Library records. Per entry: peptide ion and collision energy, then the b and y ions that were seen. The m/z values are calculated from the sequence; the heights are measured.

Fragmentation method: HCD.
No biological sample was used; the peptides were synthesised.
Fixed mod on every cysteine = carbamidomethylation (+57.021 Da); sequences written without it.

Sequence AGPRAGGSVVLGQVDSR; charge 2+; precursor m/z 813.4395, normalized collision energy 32
ion 175.119: 11 "y1"
ion 262.151: 100 "y2"
ion 377.178: 3 "y3"
ion 382.220: 3 "b4"
ion 437.243: 7 "y8 2+"
ion 661.326: 7 "y6"
ion 749.410: 3 "y15 2+"
ion 753.400: 2 "b9"
ion 774.410: 6 "y7"
ion 852.469: 8 "b10"
ion 965.553: 11 "b11"
ion 1022.574: 3 "b12"
ion 1059.579: 2 "y10"
ion 1116.601: 3 "y11"
ion 1173.622: 10 "y12"
ion 1244.659: 12 "y13"
ion 1364.728: 58 "b15"

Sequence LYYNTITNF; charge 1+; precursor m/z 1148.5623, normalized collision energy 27
ion 277.155: 44 "b2"
ion 280.129: 14 "y2"
ion 381.177: 26 "y3"
ion 440.218: 27 "b3"
ion 494.261: 8 "y4"
ion 554.261: 25 "b4"
ion 595.309: 9 "y5"
ion 655.309: 100 "b5"
ion 709.352: 6 "y6"
ion 768.393: 36 "b6"
ion 869.440: 16 "b7"
ion 872.415: 7 "y7"
ion 983.483: 8 "b8"

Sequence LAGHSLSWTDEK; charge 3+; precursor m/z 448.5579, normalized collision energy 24
ion 147.113: 6 "y1"
ion 185.128: 10 "b2"
ion 233.624: 2 "b5 2+"
ion 242.150: 2 "b3"
ion 246.619: 2 "y4 2+"
ion 290.166: 3 "b6 2+"
ion 333.682: 2 "b7 2+"
ion 339.658: 4 "y5 2+"
ion 379.209: 2 "b4"
ion 383.174: 5 "y6 2+"
ion 391.182: 5 "y3"
ion 426.722: 5 "b8 2+"
ion 439.716: 10 "y7 2+"
ion 466.241: 7 "b5"
ion 477.246: 4 "b9 2+"
ion 492.230: 23 "y4"
ion 534.759: 7 "b10 2+"
ion 551.762: 11 "y9 2+"
ion 579.325: 6 "b6"
ion 580.273: 39 "y10 2+"
ion 615.791: 100 "y11 2+"
ion 666.357: 9 "b7"
ion 678.309: 14 "y5"
ion 765.341: 15 "y6"
ion 852.436: 2 "b8"
ion 965.457: 6 "y8"